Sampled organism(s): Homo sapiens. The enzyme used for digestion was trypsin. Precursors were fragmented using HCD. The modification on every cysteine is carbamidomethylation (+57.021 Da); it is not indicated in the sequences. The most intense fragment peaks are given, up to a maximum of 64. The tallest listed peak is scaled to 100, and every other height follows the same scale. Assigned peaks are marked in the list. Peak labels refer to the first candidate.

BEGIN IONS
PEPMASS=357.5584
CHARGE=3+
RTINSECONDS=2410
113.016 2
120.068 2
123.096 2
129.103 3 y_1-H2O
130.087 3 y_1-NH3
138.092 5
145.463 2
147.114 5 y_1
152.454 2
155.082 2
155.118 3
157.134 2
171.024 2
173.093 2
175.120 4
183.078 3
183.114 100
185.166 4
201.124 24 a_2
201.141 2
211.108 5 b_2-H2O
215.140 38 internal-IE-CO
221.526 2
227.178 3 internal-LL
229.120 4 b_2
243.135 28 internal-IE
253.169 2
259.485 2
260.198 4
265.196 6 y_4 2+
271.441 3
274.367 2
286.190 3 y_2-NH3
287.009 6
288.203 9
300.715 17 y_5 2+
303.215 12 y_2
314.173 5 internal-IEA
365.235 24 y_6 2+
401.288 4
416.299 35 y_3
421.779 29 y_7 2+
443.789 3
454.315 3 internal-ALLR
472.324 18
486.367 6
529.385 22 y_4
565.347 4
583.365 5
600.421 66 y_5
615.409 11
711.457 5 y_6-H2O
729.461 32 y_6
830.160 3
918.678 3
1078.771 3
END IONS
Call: EVIEALLRK (0.99)
Calculated monoisotopic mass: 1069.6495 Da
Explained intensity: 62%
Organism: Homo sapiens
Neutral mass: 1069.653 Da
Stretches of unproven order: E1-V2